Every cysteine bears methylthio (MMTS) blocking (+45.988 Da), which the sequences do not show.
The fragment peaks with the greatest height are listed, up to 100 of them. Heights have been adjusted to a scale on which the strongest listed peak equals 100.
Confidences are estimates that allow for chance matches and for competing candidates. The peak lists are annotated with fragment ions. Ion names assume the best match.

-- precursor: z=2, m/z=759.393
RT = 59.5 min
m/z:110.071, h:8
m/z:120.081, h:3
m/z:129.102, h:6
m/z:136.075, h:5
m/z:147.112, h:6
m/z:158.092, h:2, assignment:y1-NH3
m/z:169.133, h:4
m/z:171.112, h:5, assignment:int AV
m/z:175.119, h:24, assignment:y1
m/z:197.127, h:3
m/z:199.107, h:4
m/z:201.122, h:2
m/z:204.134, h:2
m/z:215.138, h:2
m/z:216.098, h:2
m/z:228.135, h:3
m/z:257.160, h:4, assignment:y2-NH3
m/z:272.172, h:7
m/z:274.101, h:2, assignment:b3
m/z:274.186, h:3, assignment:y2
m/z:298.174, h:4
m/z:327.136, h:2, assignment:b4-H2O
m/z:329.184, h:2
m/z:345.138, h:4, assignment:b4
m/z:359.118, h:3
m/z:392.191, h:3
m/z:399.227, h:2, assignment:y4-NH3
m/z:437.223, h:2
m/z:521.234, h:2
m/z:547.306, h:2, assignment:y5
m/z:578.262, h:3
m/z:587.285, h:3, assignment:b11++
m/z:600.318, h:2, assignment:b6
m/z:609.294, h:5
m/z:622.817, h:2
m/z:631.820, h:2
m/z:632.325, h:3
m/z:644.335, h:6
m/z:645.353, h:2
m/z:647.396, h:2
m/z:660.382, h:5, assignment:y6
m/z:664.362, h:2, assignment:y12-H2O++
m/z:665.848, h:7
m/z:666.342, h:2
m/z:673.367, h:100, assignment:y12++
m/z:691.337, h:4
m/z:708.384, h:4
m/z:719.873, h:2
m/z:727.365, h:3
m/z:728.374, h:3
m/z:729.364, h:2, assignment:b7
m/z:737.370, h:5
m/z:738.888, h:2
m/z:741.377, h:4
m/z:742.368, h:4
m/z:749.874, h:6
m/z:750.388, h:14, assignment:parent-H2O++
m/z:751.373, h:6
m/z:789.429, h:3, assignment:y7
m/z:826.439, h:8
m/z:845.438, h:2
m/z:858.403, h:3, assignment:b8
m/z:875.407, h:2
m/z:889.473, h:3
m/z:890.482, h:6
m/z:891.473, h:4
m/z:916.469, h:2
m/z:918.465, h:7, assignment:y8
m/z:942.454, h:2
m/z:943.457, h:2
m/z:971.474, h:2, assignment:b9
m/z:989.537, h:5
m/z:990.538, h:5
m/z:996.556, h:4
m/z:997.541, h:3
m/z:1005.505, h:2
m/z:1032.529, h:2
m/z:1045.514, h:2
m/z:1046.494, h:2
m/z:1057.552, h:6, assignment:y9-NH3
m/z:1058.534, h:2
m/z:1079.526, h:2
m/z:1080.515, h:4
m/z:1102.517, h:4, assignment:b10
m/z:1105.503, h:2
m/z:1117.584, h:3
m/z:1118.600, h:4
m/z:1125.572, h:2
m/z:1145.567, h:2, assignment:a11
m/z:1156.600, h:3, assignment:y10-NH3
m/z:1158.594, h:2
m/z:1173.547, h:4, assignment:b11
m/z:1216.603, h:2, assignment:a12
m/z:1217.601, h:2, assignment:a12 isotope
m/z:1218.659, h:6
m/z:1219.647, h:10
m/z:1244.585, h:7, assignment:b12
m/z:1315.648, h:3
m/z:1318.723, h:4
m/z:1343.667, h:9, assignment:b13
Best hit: GDTAVREELMAAVR (secure, 99%)
Modified residues: none
Elemental formula: C62H108N20O22S
Calculated monoisotopic mass: 1516.7668 Da
Explained intensity: 48%
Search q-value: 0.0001
Protein's organism: Rattus norvegicus
Observed mass: 1516.771 Da
Stretches of unproven order: G1-D2, V5-R6

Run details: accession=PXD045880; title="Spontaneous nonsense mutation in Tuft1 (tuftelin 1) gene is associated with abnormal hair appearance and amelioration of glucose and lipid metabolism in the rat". Sample origin: Rattus norvegicus. Experimental condition: strain: BXH6 recombinant inbred; material: liver; genotype: wild type. Digested with trypsin. Acquisition: HCD on Orbitrap Exploris 480.